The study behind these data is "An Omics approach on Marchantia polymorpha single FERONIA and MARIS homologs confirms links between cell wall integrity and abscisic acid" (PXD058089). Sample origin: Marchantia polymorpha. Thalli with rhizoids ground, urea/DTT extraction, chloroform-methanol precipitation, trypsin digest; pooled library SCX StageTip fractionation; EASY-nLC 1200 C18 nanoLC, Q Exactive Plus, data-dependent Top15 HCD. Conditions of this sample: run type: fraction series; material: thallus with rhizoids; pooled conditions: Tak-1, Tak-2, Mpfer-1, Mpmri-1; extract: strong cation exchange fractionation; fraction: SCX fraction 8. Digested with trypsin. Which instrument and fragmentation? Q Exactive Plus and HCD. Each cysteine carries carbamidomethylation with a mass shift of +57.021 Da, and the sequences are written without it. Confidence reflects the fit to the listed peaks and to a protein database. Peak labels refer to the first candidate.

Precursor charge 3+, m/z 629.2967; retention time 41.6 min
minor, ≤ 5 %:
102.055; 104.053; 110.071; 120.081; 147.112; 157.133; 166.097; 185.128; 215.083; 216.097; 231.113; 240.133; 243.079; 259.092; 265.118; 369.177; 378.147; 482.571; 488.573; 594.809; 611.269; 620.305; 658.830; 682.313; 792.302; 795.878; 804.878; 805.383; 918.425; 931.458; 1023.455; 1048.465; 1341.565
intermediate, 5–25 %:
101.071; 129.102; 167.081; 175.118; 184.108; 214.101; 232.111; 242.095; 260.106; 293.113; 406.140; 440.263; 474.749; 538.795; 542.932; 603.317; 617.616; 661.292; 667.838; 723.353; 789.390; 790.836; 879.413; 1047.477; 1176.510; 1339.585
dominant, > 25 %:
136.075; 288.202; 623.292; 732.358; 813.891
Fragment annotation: 175.118 = y1 +R | 288.202 = y2 +L | 474.749 = y7(2+) | 538.795 = y8(2+) +K | 603.317 = y9(2+) +E | 667.838 = y10(2+) +E | 732.358 = y11(2+) +E | 488.573 = y11(3+) | 813.891 = y12(2+) +Y | 542.932 = y12(3+) | 879.413 = y13(2+) +M | 260.106 = b2 +QM | 931.458 = y7-NH3 | 594.809 = y9-NH3(2+) | 658.830 = y10-H2O(2+) | 723.353 = y11-H2O(2+) | 804.878 = y12-H2O(2+) | 805.383 = y12-NH3(2+) | 242.095 = b2-H2O | 243.079 = b2-NH3 | 406.140 = b3-NH3 | 790.836 = b12-H2O(2+) | 101.071 = a1 | 232.111 = a2 | 623.292 = p-H2O(3+) | 259.092 = EE internal | 265.118 = YE-CO internal | 293.113 = YE internal | 661.292 = PYRED internal | 102.055 = immonium E | 104.053 = immonium M | 136.075 = immonium Y
Best hit: QMYEEEKPYREDLR
Conf.: 99%
Elemental formula: C81H124N22O28S
Monoisotopic mass: 1884.8676 Da
Mass error: +0.3 ppm
Share of listed intensity explained: 75%
Backbone bonds with an ion: 9 of 13
Protein's organism: Marchantia polymorpha
Precursor neutral mass: 1884.868 Da